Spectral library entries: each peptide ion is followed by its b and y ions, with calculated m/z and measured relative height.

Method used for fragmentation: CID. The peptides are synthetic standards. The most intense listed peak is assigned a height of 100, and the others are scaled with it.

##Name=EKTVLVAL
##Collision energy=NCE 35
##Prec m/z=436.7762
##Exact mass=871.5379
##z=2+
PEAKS
132.102   16.9 <y1>
203.139   100.0 <y2>
302.207   13.5 <y3>
371.229   15.7 <b7²⁺>
372.255   4.5 <y7²⁺>
415.292   11.2 <y4>
458.261   3.4 <b4>
571.345   5.6 <b5>
615.408   3.4 <y6>
670.413   32.6 <b6>
741.451   24.7 <b7>

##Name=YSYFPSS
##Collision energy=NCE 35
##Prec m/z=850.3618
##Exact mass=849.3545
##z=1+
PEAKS
251.103   3.0 <b2>
290.135   81.0 <y3>
414.166   43.0 <b3>
437.203   35.0 <y4>
561.234   100.0 <b4>
600.266   18.0 <y5>
658.287   18.0 <b5>
687.298   3.0 <y6>
745.319   27.0 <b6>

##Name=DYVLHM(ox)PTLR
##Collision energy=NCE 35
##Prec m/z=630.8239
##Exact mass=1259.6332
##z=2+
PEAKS
279.098   35.0 <b2>
288.203   2.0 <y2>
314.658   4.0 <b5²⁺>
378.166   45.0 <b3>
385.703   39.0 <y6²⁺>
389.251   2.0 <y3>
442.245   45.0 <y7²⁺>
486.303   62.0 <y4>
487.226   13.0 <b8²⁺>
491.250   8.0 <b4>
491.779   40.0 <y8²⁺>
543.768   4.0 <b9²⁺>
573.310   75.0 <y9²⁺>
633.339   4.0 <y5>
770.398   100.0 <y6>
775.344   32.0 <b6>
872.397   2.0 <b7>
883.482   47.0 <y7>
973.445   3.0 <b8>
982.550   7.0 <y8>
1086.529   7.0 <b9>

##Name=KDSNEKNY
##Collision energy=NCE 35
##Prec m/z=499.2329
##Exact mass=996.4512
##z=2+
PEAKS
182.081   10.0 <y1>
244.129   12.0 <b2>
296.124   27.0 <y2>
331.161   2.0 <b3>
351.674   2.0 <b6²⁺>
377.672   2.0 <y6²⁺>
408.696   50.0 <b7²⁺>
424.219   16.0 <y3>
435.185   2.0 <y7²⁺>
445.204   6.0 <b4>
553.262   8.0 <y4>
574.247   18.0 <b5>
667.305   4.0 <y5>
702.342   100.0 <b6>
754.337   28.0 <y6>
816.385   4.0 <b7>
869.364   52.0 <y7>

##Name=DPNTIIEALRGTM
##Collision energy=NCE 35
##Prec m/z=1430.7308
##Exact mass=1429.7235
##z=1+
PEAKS
648.350   4.0 <y6>
1104.608   2.0 <y10>
1123.611   2.0 <b10>
1218.651   7.0 <y11>
1281.680   2.0 <b12>
1315.704   100.0 <y12>

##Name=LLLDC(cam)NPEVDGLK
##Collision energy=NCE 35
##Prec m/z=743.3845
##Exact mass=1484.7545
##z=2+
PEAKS
227.175   10.0 <b2>
317.218   8.0 <y3>
340.259   7.0 <b3>
432.245   20.0 <y4>
455.286   10.0 <b4>
516.245   12.0 <y9²⁺>
531.314   8.0 <y5>
573.758   2.0 <y10²⁺>
615.317   9.0 <b5>
630.300   100.0 <y11²⁺>
660.356   2.0 <y6>
686.842   30.0 <y12²⁺>
729.360   18.0 <b6>
757.409   60.0 <y7>
871.452   31.0 <y8>
955.455   4.0 <b8>
1031.483   47.0 <y9>
1054.524   15.0 <b9>
1146.510   65.0 <y10>
1169.551   13.0 <b10>
1226.572   4.0 <b11>
1259.594   51.0 <y11>
1339.656   8.0 <b12>

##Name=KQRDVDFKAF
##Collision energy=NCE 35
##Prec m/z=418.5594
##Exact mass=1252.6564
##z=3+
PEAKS
166.086   28.0 <y1>
237.123   15.0 <y2>
256.647   55.0 <y4²⁺>
264.648   18.0 <b4²⁺>
314.182   6.0 <b5²⁺>
363.695   24.0 <y6²⁺>
365.218   6.0 <y3>
371.696   21.0 <b6²⁺>
413.262   100.0 <b3>
445.230   8.0 <b7²⁺>
499.259   12.0 <y8²⁺>
509.277   24.0 <b8²⁺>
512.287   29.0 <y4>
528.289   6.0 <b4>
544.796   16.0 <b9²⁺>
563.288   49.0 <y9²⁺>
627.357   10.0 <b5>
726.382   16.0 <y6>
742.384   3.0 <b6>
889.453   6.0 <b7>

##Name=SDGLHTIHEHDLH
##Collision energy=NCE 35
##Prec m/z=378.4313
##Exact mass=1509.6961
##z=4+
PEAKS
156.077   13.0 <y1>
203.066   1.0 <b2>
255.619   2.0 <b5²⁺>
261.127   9.0 <y4²⁺>
263.121   4.0 <y6³⁺>
269.161   18.0 <y2>
300.816   8.0 <y7³⁺>
306.143   8.0 <b6²⁺>
325.648   6.0 <y5²⁺>
330.826   2.0 <b9³⁺>
334.498   54.0 <y8³⁺>
362.685   23.0 <b7²⁺>
384.188   5.0 <y3>
394.178   30.0 <y6²⁺>
414.855   5.0 <b11³⁺>
417.879   1.0 <y10³⁺>
431.214   3.0 <b8²⁺>
436.886   4.0 <y11³⁺>
450.720   40.0 <y7²⁺>
452.549   12.0 <b12³⁺>
475.229   1.0 <y12³⁺>
495.736   2.0 <b9²⁺>
501.244   100.0 <y8²⁺>
510.231   23.0 <b5>
521.247   6.0 <y4>
611.278   3.0 <b6>
650.289   3.0 <y5>
724.362   1.0 <b7>
787.348   1.0 <y6>

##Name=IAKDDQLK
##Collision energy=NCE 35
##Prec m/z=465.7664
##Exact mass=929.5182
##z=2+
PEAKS
147.113   9.0 <y1>
185.128   12.8 <b2>
260.197   10.3 <y2>
313.223   3.8 <b3>
373.706   100.0 <y6²⁺>
388.255   14.1 <y3>
392.714   2.6 <b7²⁺>
409.224   80.8 <y7²⁺>
428.250   12.8 <b4>
503.282   15.4 <y4>
543.277   19.2 <b5>
618.309   46.1 <y5>
671.336   7.7 <b6>
746.404   56.4 <y6>
784.420   20.5 <b7>
817.441   20.5 <y7>

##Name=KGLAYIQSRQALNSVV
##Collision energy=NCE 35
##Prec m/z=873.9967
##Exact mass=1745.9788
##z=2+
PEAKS
370.245   2.0 <b4>
533.308   5.0 <b5>
573.325   1.0 <b10²⁺>
608.844   3.0 <b11²⁺>
646.392   8.0 <b6>
665.385   14.0 <b12²⁺>
722.407   25.0 <b13²⁺>
730.409   1.0 <y7>
765.923   28.0 <b14²⁺>
774.451   6.0 <b7>
809.949   2.0 <y15²⁺>
815.457   100.0 <b15²⁺>
861.483   1.0 <b8>
886.510   3.0 <y8>
973.543   9.0 <y9>
1017.584   5.0 <b9>
1101.601   14.0 <y10>
1145.643   5.0 <b10>
1214.685   9.0 <y11>
1216.680   9.0 <b11>
1329.764   6.0 <b12>
1377.749   6.0 <y12>
1448.786   3.0 <y13>
1618.891   3.0 <y15>

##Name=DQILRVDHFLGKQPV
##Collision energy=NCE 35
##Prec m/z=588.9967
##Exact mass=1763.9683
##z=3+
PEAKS
215.139   27.2 <y2>
244.093   5.4 <b2>
343.198   3.3 <y3>
357.177   4.3 <b3>
363.219   2.2 <b6²⁺>
394.737   2.2 <y7²⁺>
463.266   8.7 <y8²⁺>
470.261   1.1 <b4>
471.293   3.3 <y4>
489.262   54.3 <b8²⁺>
520.780   2.2 <y9²⁺>
528.314   21.7 <y5>
562.796   32.6 <b9²⁺>
570.314   3.3 <y10²⁺>
619.338   15.2 <b10²⁺>
626.362   2.2 <b5>
641.398   26.1 <y6>
647.849   7.6 <b11²⁺>
648.365   9.8 <y11²⁺>
704.907   13.0 <y12²⁺>
711.896   41.3 <b12²⁺>
725.430   3.3 <b6>
761.449   25.0 <y13²⁺>
775.926   100.0 <b13²⁺>
788.466   10.9 <y7>
824.452   2.2 <b14²⁺>
825.478   3.3 <y14²⁺>
840.457   17.4 <b7>
925.525   2.2 <y8>
977.516   10.9 <b8>
1124.585   1.1 <b9>

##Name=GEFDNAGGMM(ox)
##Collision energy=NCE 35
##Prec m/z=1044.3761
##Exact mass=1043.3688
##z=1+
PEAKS
354.115   5.0 <y3>
411.137   33.3 <y4>
449.167   3.3 <b4>
482.174   33.3 <y5>
563.210   3.3 <b5>
596.217   25.0 <y6>
634.247   26.7 <b6>
691.268   10.0 <b7>
711.244   20.0 <y7>
748.290   16.7 <b8>
858.312   46.7 <y8>
879.330   100.0 <b9>

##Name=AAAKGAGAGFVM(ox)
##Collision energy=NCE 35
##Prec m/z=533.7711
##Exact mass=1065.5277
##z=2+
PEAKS
166.053   16.0 <y1>
214.119   2.0 <b3>
265.122   30.0 <y2>
299.669   2.0 <b8²⁺>
328.180   1.0 <b9²⁺>
342.214   8.0 <b4>
399.235   5.0 <b5>
401.714   8.0 <b10²⁺>
412.190   9.0 <y3>
427.215   3.0 <y9²⁺>
451.248   11.0 <b11²⁺>
462.734   43.0 <y10²⁺>
469.212   30.0 <y4>
470.272   41.0 <b6>
498.253   15.0 <y11²⁺>
527.294   11.0 <b7>
597.270   32.0 <y6>
598.331   32.0 <b8>
655.352   9.0 <b9>
668.307   3.0 <y7>
725.329   17.0 <y8>
802.421   51.0 <b10>
853.424   9.0 <y9>
901.489   100.0 <b11>
924.461   7.0 <y10>